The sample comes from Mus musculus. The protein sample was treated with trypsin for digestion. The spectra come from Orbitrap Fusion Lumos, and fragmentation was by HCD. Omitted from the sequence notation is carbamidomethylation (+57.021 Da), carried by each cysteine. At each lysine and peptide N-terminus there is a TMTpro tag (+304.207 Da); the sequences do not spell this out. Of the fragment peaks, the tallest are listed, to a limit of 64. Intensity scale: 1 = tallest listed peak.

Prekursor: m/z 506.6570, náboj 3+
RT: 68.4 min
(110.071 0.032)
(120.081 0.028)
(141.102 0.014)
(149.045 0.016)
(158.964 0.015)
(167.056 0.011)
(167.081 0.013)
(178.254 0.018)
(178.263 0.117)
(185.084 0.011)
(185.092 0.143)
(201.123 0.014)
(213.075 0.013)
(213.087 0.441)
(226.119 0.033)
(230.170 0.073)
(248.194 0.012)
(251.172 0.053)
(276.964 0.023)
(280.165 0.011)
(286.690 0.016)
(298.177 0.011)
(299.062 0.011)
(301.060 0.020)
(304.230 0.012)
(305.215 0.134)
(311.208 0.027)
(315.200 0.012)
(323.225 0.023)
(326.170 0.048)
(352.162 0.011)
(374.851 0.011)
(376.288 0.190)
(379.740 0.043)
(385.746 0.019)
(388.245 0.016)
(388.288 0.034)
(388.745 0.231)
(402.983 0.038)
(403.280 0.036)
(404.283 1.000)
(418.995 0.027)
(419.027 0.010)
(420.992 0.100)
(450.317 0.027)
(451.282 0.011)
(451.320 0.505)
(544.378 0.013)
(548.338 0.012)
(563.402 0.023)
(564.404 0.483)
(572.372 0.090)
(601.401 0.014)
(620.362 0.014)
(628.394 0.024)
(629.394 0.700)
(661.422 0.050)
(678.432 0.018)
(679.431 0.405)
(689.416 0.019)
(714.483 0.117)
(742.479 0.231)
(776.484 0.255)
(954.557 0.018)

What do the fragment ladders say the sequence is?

Neutral precursor mass: 1516.949 Da, from m/z 506.6570 at charge 3+.

Reading the y ions from the C-terminus, with water plus a proton (19.018) as the start:
y1 451.320: +432.302 = K(+304.21)
y2 564.404: +113.084 = L/I
y3 679.431: +115.027 = D
y4 776.484: +97.053 = P
From the end of the y ladder to the whole peptide (MH+): 741.47 = a stretch of undetermined residues

In the b series, reading runs from the N-terminus and begins at a proton (1.007):
b1 404.283: +403.276 = V with the terminal +304.21
b3 572.372: +168.089 = a gap, perhaps A + P
b4 629.394: +57.022 = G
b5 742.479: +113.085 = L/I
b7 954.557: +212.078 = a gap, perhaps D + P
Last b -> MH+ - H2O (whole peptide): 545.39 = a gap, perhaps K(+304.21) + L/I

Result: V[168.089 Da]GLPDLK, incomplete where a mass is shown. Read L as L or I.

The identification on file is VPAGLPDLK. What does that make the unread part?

168.089 = PA (calculated 168.090)
Whole peptide: calculated 1516.947 Da, measured 1516.949.

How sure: 0.99
Assigned peaks:
* 185.092 = int PD-CO
* 213.087 = int PD
* 226.119 = int PAG
* 305.215 = cleaved tag
* 326.170 = int LPD
* 376.288 = a1
* 379.740 = y4-H2O++
* 388.745 = y4++
* 404.283 = b1
* 451.320 = y1
* 544.378 = a3
* 564.404 = y2
* 572.372 = b3
* 601.401 = a4
* 629.394 = b4
* 661.422 = y3-H2O
* 679.431 = y3
* 714.483 = a5
* 742.479 = b5
* 776.484 = y4
* 954.557 = b7